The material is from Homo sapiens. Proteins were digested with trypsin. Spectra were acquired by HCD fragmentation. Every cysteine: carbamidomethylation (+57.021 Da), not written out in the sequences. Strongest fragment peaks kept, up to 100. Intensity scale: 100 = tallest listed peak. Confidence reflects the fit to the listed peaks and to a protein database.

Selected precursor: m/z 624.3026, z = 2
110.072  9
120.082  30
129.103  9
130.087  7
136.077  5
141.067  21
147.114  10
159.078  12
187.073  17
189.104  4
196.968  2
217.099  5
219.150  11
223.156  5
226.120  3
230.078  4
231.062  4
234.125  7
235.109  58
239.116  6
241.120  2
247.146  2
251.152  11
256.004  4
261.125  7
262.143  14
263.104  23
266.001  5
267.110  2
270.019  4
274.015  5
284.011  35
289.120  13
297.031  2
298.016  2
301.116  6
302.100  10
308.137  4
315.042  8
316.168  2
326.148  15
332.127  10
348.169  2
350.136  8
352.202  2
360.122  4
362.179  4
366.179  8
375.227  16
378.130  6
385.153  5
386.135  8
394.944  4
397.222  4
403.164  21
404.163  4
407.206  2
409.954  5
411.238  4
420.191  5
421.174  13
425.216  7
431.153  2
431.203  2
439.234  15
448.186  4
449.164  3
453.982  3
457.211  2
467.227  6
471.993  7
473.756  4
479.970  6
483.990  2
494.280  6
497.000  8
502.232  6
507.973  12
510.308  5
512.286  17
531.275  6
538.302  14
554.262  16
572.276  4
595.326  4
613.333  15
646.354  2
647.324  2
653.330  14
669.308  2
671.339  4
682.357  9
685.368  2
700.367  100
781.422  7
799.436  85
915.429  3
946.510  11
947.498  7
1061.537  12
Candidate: ADN(+0.98)FVSTHLDK [very strong]
Mods: deamidation on N3
Monoisotopic mass: 1246.5830 Da
Precursor mass error: +6.1 ppm
Protein: Biorientation of chromosomes in cell division protein 1-like 2 (BOD1L2, Q8IYS8)
Taxon: Homo sapiens
Peak assignments: 147.114 [y1], 262.143 [y2], 375.227 [y3], 512.286 [y4], 613.333 [y5], 700.367 [y6], 799.436 [y7], 946.510 [y8], 473.756 [y8++], 1061.537 [y9], 531.275 [y9++], 187.073 [b2], 302.100 [b3], 129.103 [y1-H2O], 130.087 [y1-NH3], 494.280 [y4-H2O], 595.326 [y5-H2O], 682.357 [y6-H2O], 781.422 [y7-H2O], 159.078 [a2], 219.150 [internal FV-CO], 223.156 [internal HL-CO], 231.062 [internal DN(+0.98)], 235.109 [internal N(+0.98)F-CO], 239.116 [internal TH], 247.146 [internal FV], 251.152 [internal HL], 263.104 [internal N(+0.98)F], 308.137 [internal STH-H2O], 326.148 [internal STH], 352.202 [internal THL], 366.179 [internal HLD], 378.130 [internal DN(+0.98)F], 425.216 [internal VSTH], 439.234 [internal STHL], 467.227 [internal THLD], 110.072 [H immonium], 120.082 [F immonium]